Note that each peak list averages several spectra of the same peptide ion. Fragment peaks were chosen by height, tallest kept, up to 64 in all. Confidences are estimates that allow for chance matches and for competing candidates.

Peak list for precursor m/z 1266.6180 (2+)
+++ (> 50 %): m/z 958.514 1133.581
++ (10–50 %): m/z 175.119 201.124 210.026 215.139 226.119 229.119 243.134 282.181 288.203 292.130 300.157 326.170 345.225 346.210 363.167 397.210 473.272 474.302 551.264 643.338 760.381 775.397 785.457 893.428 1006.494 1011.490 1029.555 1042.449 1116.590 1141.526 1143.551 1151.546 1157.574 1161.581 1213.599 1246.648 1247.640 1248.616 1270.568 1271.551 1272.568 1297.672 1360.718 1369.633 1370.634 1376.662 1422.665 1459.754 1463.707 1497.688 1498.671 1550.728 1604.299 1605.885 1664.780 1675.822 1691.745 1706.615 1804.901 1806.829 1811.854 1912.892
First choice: GLGSMIAVEFN(+0.98)DPQTGEPSAAIAQK
Conf.: 0.60
Not ruled out: DIAVQYYHAAETTIYDYIARR (confidence 0.10); something unlisted (confidence 0.30)
More than one peptide fits the precursor and some of the fragments.
Ion assignments, taking the likeliest candidate:
| m/z | ion |
|---|---|
| 346.210 | y3 |
| 785.457 | y8 |
| 893.428 | y17-18(2+) |
| 1297.672 | y13 |

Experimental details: The origin of the sample is Escherichia coli. Acquired with HCD fragmentation.